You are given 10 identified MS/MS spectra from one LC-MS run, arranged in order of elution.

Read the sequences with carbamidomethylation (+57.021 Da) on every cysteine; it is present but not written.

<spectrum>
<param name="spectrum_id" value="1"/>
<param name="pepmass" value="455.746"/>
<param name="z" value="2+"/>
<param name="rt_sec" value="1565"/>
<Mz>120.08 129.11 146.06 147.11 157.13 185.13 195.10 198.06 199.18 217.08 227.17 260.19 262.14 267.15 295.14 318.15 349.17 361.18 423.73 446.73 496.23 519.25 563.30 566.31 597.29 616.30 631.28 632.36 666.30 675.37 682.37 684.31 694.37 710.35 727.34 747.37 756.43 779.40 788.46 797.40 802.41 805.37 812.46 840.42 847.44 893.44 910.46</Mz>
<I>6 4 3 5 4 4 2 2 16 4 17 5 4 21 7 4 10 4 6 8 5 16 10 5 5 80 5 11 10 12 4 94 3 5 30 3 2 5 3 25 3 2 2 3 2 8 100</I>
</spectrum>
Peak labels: 684.31 y6 | 797.40 y7 | 227.17 b2 | 199.18 a2 | 666.30 y6-H2O | 349.17 y3 | 446.73 prec-H2O++ | 120.08 imm(F) | 496.23 y4 | 597.29 y5 | 779.40 y7-H2O | 147.11 y1 | 262.14 y2
Proposed peptides:
1. ILSTFSDK, probability 99%

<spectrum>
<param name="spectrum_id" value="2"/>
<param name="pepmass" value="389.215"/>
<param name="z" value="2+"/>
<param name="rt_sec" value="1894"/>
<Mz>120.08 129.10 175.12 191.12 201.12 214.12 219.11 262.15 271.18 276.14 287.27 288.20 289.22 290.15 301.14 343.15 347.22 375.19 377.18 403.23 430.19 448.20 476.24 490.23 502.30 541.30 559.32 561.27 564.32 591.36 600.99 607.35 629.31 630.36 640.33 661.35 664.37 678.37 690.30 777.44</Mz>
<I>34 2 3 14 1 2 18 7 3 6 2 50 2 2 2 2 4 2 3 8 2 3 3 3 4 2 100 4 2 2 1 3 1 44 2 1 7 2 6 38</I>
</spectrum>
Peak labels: 559.32 y5 | 288.20 y2 | 630.36 y6 | 777.44 prec | 120.08 imm(F) | 219.11 b2 | 191.12 a2 | 403.23 y3 | 276.14 b3 | 502.30 y4 | 175.12 y1 | 490.23 b5 | 271.18 y2-NH3 | 541.30 y5-H2O
Proposed peptides:
1. FAGVDIR, probability 99%

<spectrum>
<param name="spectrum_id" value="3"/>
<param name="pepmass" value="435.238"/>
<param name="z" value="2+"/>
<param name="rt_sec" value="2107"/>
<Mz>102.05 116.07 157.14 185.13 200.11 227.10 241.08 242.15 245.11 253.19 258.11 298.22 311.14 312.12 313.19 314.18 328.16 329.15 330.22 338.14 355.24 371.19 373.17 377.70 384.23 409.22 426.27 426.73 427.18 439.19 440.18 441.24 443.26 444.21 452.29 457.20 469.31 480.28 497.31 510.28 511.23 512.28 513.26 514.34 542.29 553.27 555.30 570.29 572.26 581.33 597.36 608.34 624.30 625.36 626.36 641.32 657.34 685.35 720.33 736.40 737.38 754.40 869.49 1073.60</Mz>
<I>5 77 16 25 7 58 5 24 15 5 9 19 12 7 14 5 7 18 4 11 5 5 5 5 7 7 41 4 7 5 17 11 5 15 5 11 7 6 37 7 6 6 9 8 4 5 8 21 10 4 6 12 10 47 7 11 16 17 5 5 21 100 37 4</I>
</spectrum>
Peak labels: 754.40 b7 | 116.07 y1 | 227.10 y2-H2O | 625.36 b6 | 426.27 b4 | 497.31 b5 | 185.13 b2 | 242.15 internal LQ | 737.38 b7-NH3 | 298.22 b3 | 329.15 internal AQE | 685.35 y6 | 157.14 a2 | 245.11 y2 | 444.21 y4 | 313.19 internal LQA | 311.14 internal AQE-H2O | 608.34 b6-NH3 | 457.20 internal QAQE | 441.24 internal LQAQ | 572.26 y5 | 258.11 internal QE | 427.18 y4-NH3 | 469.31 a5 | 328.16 internal QAQ | 626.36 b6 iso1 | 480.28 b5-NH3 | 597.36 a6 | 102.05 imm(E) | 355.24 internal LLQ | 736.40 b7-H2O | 373.17 y3 | 426.73 prec-NH3++
Proposed peptides:
1. ALLQAQEP, probability 99%

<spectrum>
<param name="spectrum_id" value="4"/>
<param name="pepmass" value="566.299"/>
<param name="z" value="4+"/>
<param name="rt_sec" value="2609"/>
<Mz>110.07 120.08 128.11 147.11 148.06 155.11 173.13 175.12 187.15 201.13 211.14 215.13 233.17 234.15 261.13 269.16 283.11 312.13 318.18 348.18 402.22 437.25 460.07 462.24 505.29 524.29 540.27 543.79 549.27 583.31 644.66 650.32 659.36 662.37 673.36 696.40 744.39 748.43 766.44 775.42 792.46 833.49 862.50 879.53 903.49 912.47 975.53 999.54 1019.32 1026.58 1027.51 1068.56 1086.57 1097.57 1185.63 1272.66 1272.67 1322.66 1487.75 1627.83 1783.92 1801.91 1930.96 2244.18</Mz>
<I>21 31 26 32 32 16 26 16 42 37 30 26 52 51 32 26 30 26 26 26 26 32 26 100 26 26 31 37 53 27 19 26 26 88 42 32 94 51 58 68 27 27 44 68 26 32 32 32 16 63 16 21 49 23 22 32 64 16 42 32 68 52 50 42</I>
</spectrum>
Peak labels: 462.24 y4 | 744.39 b16++ | 662.37 y6 | 775.42 b8 | 1783.92 y19-H2O | 549.27 y5 | 1801.91 y19 | 234.15 y2 | 1930.96 y20-H2O | 1086.57 y10 | 1487.75 b16 | 543.79 y10++ | 999.54 y9 | 147.11 y1 | 912.47 y8 | 1272.66 y12 | 1627.83 y17-H2O | 120.08 imm(F) | 650.32 y20+++ | 312.13 internal SSH | 318.18 internal IFG | 173.13 a2 | 1185.63 y11 | 110.07 imm(H) | 1068.56 y10-H2O
Proposed peptides:
1. VTIFGVSAGGTSVSSHILSPMSK, probability 99%

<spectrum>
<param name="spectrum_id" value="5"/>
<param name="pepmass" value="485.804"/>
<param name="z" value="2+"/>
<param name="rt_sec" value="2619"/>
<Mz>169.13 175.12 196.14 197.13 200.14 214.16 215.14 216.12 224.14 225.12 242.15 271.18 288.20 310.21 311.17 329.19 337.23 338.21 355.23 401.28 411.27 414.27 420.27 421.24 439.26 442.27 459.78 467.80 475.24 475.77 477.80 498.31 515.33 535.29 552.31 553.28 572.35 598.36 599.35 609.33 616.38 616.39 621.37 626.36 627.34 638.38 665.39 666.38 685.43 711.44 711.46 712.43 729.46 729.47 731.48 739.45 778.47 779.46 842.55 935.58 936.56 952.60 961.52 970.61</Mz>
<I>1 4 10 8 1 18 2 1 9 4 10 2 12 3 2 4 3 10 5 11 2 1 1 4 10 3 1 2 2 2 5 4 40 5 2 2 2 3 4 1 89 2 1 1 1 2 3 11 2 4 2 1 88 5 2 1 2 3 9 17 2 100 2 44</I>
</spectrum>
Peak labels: 616.38 y5 | 729.46 y6 | 970.61 prec | 515.33 y4 | 214.16 a2 | 288.20 y2 | 401.28 y3 | 666.38 b6-NH3 | 439.26 b4-NH3 | 338.21 b3-NH3 | 242.15 b2 | 842.55 y7 | 224.14 b2-H2O | 197.13 internal LT-H2O | 355.23 b3 | 599.35 y5-NH3 | 329.19 internal LTN | 711.44 y6-H2O | 175.12 y1 | 225.12 b2-NH3 | 498.31 y4-NH3 | 665.39 b6-H2O | 337.23 b3-H2O | 779.46 b7-NH3 | 598.36 y5-H2O | 442.27 internal LLTN | 215.14 internal LT | 311.17 internal LTN-H2O | 271.18 y2-NH3 | 552.31 b5-H2O | 712.43 y6-NH3
Proposed peptides:
1. QLLTNILR, probability 99%

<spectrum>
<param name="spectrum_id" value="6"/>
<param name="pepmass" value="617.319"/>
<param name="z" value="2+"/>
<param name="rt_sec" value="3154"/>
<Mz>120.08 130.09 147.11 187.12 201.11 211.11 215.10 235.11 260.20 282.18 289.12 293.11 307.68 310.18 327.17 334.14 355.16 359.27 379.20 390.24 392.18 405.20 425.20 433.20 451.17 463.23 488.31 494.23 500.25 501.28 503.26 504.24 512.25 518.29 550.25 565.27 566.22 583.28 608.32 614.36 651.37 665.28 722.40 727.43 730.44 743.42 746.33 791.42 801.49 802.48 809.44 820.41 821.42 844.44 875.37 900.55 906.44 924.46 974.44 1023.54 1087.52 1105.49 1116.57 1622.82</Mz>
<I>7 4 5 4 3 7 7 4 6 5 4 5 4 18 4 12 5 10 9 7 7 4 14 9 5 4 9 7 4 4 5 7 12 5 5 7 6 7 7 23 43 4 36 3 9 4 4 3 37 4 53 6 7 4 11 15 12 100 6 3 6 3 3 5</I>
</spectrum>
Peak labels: 924.46 y8 | 809.44 y7 | 651.37 y5 | 722.40 y6 | 310.18 b3 | 425.20 b4 | 512.25 b5 | 906.44 y8-H2O | 875.37 b8 | 359.27 y3 | 488.31 y4 | 215.10 internal VD | 565.27 b6-H2O | 211.11 b2 | 494.23 b5-H2O | 583.28 b6 | 608.32 prec-H2O++ | 392.18 internal YEV | 1087.52 b10 | 974.44 b9 | 260.20 y2 | 503.26 y9-H2O++ | 282.18 a3 | 147.11 y1 | 293.11 internal YE | 451.17 internal SAYE | 130.09 y1-NH3 | 235.11 internal AY | 746.33 b7 | 1023.54 y9 | 791.42 y7-H2O
Proposed peptides:
1. [Gln->pyro-Glu]-QVVDSAYEVIK, probability 99%

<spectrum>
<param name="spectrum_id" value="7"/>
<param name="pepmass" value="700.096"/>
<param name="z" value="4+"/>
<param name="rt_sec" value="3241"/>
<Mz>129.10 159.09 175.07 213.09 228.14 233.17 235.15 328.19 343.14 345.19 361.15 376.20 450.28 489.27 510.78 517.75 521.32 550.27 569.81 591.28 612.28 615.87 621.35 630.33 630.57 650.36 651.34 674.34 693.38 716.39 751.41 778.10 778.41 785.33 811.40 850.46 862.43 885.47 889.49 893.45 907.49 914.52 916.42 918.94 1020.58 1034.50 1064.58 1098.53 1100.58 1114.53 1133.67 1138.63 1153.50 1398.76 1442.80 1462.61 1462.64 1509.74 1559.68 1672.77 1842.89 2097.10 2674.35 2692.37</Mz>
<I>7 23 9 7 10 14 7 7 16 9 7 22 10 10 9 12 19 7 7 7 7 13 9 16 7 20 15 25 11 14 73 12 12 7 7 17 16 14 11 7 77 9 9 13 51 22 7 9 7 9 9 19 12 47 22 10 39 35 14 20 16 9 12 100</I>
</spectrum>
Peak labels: 907.49 y8 | 751.41 y6 | 1020.58 y9 | 1442.80 y13 | 376.20 y6++ | 650.36 y5 | 521.32 y4 | 850.46 y7 | 343.14 internal SSW-H2O | 615.87 y11++ | 889.49 y8-H2O | 450.28 y3 | 1133.67 y10 | 510.78 y9++ | 361.15 internal SSW
Proposed peptides:
1. ASSWWAHVEM[Oxidation]GPPDPILGVTEAFKR, probability 90%

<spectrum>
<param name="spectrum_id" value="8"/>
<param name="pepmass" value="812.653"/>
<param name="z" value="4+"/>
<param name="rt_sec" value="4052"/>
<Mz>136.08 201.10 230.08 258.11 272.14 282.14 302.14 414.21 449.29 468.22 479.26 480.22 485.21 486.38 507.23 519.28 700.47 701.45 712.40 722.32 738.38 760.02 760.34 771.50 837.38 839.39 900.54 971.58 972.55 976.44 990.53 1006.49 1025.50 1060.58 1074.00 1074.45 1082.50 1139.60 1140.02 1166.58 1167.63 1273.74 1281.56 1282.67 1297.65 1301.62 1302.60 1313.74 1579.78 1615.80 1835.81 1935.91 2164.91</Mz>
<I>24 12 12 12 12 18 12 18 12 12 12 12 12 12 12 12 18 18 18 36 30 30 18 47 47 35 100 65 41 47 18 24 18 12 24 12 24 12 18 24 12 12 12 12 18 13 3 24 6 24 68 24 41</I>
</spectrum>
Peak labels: 900.54 y8 | 1835.81 b16 | 971.58 y9 | 976.44 b8 | 771.50 y7 | 839.39 b7 | 136.08 imm(Y) | 1082.50 b19++ | 1313.74 y12 | 1615.80 y15-NH3 | 1074.00 b19-NH3++ | 414.21 internal VQAD | 700.47 y6 | 1025.50 b18++ | 1301.62 b11 | 480.22 b8-NH3++ | 486.38 y4 | 1302.60 b11 iso1
Proposed peptides:
1. FRPGDEHHPEVQADGYVDNLAEAVDLLLK, probability 90%

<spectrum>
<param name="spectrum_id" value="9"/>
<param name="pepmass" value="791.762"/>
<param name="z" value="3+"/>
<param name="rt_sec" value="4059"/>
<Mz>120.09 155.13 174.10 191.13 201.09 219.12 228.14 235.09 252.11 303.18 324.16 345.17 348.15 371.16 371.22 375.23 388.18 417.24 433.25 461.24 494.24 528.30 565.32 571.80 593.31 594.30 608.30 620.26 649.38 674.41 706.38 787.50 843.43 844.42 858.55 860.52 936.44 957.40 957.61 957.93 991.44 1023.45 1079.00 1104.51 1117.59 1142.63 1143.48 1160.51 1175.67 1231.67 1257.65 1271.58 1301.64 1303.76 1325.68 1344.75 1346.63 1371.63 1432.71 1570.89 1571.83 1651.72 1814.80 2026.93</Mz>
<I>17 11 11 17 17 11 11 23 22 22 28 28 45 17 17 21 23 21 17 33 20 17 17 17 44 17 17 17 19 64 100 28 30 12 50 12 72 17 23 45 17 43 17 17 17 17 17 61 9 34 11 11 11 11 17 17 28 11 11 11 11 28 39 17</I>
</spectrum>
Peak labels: 706.38 b6 | 674.41 y6 | 858.55 y8 | 593.31 b5 | 1231.67 y12 | 787.50 y7 | 235.09 b2-NH3 | 957.61 y9 | 252.11 b2 | 375.23 y3 | 494.24 b4 | 1142.63 b10 | 571.80 b10++ | 1344.75 y13 | 228.14 internal IGG | 1570.89 y15
Proposed peptides:
1. NHLEVLPPEIGGCVALSVLSLR, probability 90%

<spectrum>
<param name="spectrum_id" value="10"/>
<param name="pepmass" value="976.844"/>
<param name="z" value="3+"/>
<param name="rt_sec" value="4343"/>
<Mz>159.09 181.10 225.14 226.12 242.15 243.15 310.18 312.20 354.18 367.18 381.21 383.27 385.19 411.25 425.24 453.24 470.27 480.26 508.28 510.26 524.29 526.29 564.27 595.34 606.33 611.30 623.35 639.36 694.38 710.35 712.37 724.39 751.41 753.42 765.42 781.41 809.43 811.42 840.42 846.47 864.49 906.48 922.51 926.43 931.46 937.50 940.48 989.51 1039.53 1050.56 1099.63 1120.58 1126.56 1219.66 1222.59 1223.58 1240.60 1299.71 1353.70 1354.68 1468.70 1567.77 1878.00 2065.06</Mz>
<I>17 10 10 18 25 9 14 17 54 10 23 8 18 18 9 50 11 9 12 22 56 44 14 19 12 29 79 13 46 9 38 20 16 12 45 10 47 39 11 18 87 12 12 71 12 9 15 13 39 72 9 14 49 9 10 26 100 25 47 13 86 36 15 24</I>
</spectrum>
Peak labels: 1240.60 y11 | 864.49 b8 | 1468.70 y13 | 623.35 internal PQQVAV | 1050.56 b9 | 926.43 y8 | 524.29 internal PQQVA | 354.18 y6-NH3++ | 453.24 internal PQQV | 1126.56 y10 | 1353.70 y12 | 694.38 b6 | 765.42 b7 | 526.29 internal PTLVD | 1039.53 y9 | 811.42 y7 | 1567.77 y14 | 611.30 y5 | 1223.58 y11-NH3 | 242.15 b2 | 2065.06 y18 | 381.21 y3 | 510.26 y4 | 724.39 y6 | 846.47 b8-H2O | 226.12 internal QP | 385.19 internal WPT | 159.09 imm(W) | 310.18 y2 | 1354.68 y12 iso1 | 639.36 internal PTLVDI | 931.46 y17-NH3++ | 1222.59 y11-H2O | 367.18 internal WPT-H2O
Proposed peptides:
1. IQPQQVAVWPTLVDINSLDSLTEAYK, probability 99%

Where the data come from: Protein digestion was performed with trypsin.